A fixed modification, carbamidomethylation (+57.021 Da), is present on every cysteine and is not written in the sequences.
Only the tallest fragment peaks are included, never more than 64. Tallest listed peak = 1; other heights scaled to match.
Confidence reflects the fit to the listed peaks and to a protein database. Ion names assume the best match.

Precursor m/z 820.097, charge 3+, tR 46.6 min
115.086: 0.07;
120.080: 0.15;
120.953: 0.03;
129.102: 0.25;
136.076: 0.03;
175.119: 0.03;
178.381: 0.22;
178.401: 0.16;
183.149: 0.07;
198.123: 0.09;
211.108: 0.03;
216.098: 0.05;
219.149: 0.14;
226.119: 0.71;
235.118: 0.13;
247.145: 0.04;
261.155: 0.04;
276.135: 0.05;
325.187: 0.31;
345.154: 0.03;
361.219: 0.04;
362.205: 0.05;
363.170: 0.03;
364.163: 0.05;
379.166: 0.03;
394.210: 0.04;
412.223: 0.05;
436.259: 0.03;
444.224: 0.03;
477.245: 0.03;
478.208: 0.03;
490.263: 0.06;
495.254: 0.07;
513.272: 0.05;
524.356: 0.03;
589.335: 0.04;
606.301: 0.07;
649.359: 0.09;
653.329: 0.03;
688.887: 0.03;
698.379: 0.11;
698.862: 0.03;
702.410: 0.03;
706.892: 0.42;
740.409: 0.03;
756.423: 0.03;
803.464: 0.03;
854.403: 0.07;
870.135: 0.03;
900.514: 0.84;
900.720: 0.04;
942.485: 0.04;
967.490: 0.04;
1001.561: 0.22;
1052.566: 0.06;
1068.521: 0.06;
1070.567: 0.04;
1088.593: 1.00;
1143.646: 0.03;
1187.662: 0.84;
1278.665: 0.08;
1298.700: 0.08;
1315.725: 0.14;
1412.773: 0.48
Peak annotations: 261.155 y2+ +NK, 362.205 y3+ +T, 490.263 y4+ +Q, 653.329 y5+ +Y, 854.403 y7+ +SN, 967.490 y8+ +L, 1068.521 y9+ +T, 1278.665 y11+ +PL, 942.485 y16++, 247.145 b2+ +VF, 129.102 y1-H2O+, 444.224 b4-H2O+, 219.149 a2+, 120.080 Imm-F, 136.076 Imm-Y
Putative peptide: VFQSLPHENKPLTLSNYQTNK
Assignment confidence: 0.90
Elemental formula: C110H172N30O34
Calculated mass: 2457.2652 Da
Intensity explained: 13%
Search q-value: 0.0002
Order not fixed by the main ion series: V1-F2, Q3-L5, P6-K10, P11-L12, S15-N16, N20-K21
Probable second peptide in the scan: KVPQVSTPTLVEVSR (2+), giving 175.119 y1+, 361.219 y3+, 589.335 y5+, 803.464 y7+, 900.514 y8+, 1001.561 y9+, 1088.593 y10+, 1187.662 y11+, 1315.725 y12+, 1412.773 y13+

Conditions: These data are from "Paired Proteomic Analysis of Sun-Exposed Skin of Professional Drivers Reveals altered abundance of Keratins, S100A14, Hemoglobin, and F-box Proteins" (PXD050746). The sample analysed here came from Homo sapiens. Sample details: material: facial skin (microdermabrasion sample). Protein digestion was performed with trypsin. Mass spectrometer: Orbitrap Fusion Lumos. Fragmentation method: HCD.